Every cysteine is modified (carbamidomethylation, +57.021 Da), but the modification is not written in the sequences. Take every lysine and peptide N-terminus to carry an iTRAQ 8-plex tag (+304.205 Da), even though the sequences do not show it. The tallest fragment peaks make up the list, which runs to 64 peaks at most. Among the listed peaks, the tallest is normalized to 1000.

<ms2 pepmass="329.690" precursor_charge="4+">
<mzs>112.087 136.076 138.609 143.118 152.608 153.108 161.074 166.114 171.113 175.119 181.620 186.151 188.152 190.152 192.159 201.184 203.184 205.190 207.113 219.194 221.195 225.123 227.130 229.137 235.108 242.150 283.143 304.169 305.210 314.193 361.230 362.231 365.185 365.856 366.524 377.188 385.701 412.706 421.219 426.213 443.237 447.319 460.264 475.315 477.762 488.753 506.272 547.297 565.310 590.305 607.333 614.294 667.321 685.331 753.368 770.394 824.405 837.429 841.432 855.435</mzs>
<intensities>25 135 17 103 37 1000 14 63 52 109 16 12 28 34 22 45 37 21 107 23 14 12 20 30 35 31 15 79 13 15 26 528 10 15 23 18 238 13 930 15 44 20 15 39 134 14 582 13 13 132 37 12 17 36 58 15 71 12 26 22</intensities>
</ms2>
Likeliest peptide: GIAYFERR
Confidence: 0.99
Lower-ranked matches: none close
Elemental formula: C53[13C]7H94N17[15N]O15 | Theoretical neutral mass: 1314.7351 Da | Intensity explained: 55% | Backbone bonds with an ion: 7 of 7 | Protein match: ATP synthase gamma chain, chloroplastic (ATPC, Q41075) | Location: 179-186 | Taxon: Phaeodactylum tricornutum | Order not shown by the fragments: none
Annotation: immonium R-17 112.087, immonium Y 136.076, y2^2 166.114, y1 175.119, internal AY-28 207.113, internal AY 235.108, y4^2 304.169, intact tag 305.210, y2-17 314.193, b1 362.231, y5-17^2 377.188, y5^2 385.701, y6-17^2 412.706, y6^2 421.219, y3-17 443.237, a2 447.319, y3 460.264, b2 475.315, y7^2 477.762, y4-17 590.305, y4 607.333, y5-17 753.368, y5 770.394, y6-17 824.405, y6 841.432

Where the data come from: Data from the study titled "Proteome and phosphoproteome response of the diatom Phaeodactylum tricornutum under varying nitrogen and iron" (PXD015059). Sampled organism(s): Phaeodactylum tricornutum. Sample conditions: material: cells. The peptides result from digestion with trypsin. Acquired on LTQ Orbitrap Velos.